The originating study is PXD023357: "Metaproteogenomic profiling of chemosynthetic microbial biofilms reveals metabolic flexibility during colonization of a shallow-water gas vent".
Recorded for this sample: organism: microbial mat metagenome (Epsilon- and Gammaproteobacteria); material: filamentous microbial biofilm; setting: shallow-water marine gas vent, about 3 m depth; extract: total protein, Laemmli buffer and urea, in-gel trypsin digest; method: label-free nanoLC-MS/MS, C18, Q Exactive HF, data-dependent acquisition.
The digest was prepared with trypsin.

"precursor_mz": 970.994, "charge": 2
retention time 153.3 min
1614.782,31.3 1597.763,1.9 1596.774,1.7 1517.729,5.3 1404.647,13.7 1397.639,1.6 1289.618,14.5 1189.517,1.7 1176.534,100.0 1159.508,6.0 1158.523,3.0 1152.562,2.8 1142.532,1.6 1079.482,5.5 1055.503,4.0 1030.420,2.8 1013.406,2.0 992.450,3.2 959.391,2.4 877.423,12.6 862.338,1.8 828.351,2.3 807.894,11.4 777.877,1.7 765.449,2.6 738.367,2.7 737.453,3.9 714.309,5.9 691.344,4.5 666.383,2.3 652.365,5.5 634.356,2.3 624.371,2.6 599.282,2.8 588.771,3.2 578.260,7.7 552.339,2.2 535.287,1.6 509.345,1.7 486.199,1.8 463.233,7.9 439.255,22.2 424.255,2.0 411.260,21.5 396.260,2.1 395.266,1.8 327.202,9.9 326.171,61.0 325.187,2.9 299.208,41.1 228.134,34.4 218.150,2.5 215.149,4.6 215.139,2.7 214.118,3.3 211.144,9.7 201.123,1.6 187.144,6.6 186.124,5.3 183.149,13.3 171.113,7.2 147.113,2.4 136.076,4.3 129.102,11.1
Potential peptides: {"IGGVPLDIPSDWLDNMAK": 0.99}
Modified residues: none | Chemical formula: C87H137N21O27S | Monoisotopic mass: 1939.9713 Da | Share of listed intensity explained: 85% | Bond coverage: 15 of 17 | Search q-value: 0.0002
Peak annotations: y1-H2O at 129.10, y1 at 147.11, b2 at 171.11, internal PL-CO at 183.15, y2-NH3 at 201.12, internal PL at 211.14, internal GGV at 214.12, y2 at 218.15, b3 at 228.13, a4 at 299.21, internal PLD at 326.17, b4 at 327.20, a5 at 396.26, b5 at 424.26, internal PLDI at 439.26, y4 at 463.23, internal PSDW at 486.20, y5 at 578.26, y10^2+ at 588.77, internal PSDWL at 599.28, a7 at 624.37, b7-H2O at 634.36, b7 at 652.37, y6 at 691.34, internal PSDWLD at 714.31, a8 at 737.45, b8 at 765.45, y14^2+ at 807.89, y7 at 877.42, y8 at 992.45, y9 at 1079.48, y10-H2O at 1158.52, y10-NH3 at 1159.51, y10 at 1176.53, y11 at 1289.62, y12 at 1404.65, y13 at 1517.73, y14-H2O at 1596.77, y14-NH3 at 1597.76, y14 at 1614.78